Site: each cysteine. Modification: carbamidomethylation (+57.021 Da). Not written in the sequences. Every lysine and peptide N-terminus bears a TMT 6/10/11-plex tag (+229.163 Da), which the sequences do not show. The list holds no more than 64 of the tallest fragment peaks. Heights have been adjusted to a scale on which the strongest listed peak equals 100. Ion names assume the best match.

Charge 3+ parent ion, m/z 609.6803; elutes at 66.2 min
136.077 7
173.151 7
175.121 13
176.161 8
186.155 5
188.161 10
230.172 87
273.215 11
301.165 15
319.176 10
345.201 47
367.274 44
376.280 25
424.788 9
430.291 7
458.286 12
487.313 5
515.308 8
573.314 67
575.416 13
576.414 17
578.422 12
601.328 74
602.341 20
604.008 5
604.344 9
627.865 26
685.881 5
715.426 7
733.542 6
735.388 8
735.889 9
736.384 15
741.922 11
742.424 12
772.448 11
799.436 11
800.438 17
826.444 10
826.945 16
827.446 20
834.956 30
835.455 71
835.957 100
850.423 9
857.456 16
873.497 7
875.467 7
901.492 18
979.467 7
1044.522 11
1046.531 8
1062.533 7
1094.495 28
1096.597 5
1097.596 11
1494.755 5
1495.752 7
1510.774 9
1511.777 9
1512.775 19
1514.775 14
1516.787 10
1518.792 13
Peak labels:
  230.172 intact tag
  573.314 b3
  345.201 b1
  367.274 y2 2+
  1094.495 b7
  627.865 y6 2+
  376.280 y1
  602.341 internal-EDK
  736.384 b4
  742.424 y8 2+ iso1
  458.286 b2
  741.922 y8 2+
  850.423 b5
  604.344 precursor-NH3 3+ iso1
  424.788 y3 2+
  979.467 b6
  430.291 a2
  136.077 immonium Y
  733.542 y2
  604.008 precursor-NH3 3+
What it could be:
  DLDYNEDKK 99%
Mods: only the fixed ones
Formula: C72[13C]12H134N15[15N]3O26
Calculated monoisotopic mass: 1826.0030 Da
Precursor error: +8.8 ppm
Matched intensity: 39%
Backbone bonds with an ion: 8 of 8
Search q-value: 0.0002
Source protein: Accessory gene regulator B (Dhaf_0915, B8FY91)
Protein's organism: Desulfitobacterium hafniense
Order not shown by the fragments: none

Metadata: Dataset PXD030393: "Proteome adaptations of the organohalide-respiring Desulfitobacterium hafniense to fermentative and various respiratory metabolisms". Biological source: Desulfitobacterium hafniense DCB-2. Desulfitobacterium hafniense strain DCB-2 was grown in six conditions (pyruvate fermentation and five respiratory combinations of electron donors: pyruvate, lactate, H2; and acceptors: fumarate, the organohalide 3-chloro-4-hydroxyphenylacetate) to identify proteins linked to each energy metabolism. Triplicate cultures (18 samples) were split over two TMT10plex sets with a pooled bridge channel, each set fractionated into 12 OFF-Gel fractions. Sample conditions: strain: DCB-2; material: cells; extract: OFF-Gel peptide fraction; fraction: 01. The proteins were cleaved with trypsin. Measured on Orbitrap Fusion Lumos (HCD).